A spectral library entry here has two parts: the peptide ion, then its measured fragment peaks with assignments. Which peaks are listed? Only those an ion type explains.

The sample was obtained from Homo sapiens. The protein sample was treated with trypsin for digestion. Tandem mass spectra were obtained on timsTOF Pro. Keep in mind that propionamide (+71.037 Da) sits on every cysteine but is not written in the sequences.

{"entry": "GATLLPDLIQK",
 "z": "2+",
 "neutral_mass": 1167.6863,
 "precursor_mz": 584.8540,
 "mz_values": [230.118,242.150,275.171,315.205,325.192,326.173,343.200,388.257,413.757,439.255,456.290,501.343,553.337,616.370,695.408,713.423,826.500],
 "intensity_values": [7,3,3,4,10,9,9,7,3,13,3,7,5,6,3,100,30],
 "ion": ["b3","internal IQ","y2","a4","b4-H2O","internal LPD","b4","y3","y7++","internal LLPD","b5","y4","b6","y5","y6-H2O","y6","y7"]}
Reliability: 99%

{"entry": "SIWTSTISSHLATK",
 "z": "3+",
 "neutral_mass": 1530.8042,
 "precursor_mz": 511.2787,
 "mz_values": [248.163,288.138,319.199,387.198,428.753,432.281,479.281,513.783,573.309,656.378,657.841,666.356,725.397,726.386,743.406,856.485,957.546,1044.570,1145.617],
 "intensity_values": [9,6,25,7,7,5,6,8,7,23,21,9,6,24,100,26,31,55,19],
 "ion": ["y2","internal WT","y3","b3","y8++","y4","y9++","y10-H2O++","y11++","y6","y12-NH3++","y12++","y7-H2O","y7-NH3","y7","y8","y9","y10","y11"]}
Reliability: 99%

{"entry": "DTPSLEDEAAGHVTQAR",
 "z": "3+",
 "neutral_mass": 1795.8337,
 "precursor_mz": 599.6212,
 "mz_values": [475.265,496.244,527.594,574.338,577.786,593.620,642.302,698.844,742.367,768.404,790.893,839.452,910.483,1283.592],
 "intensity_values": [27,33,62,100,35,35,56,83,62,88,54,50,40,39],
 "ion": ["y4","b5-H2O","y15+++","y5","y11++","prec-H2O+++","y12++","y13++","y14++","y7","y15++","y8","y9","y12"]}
Reliability: 99%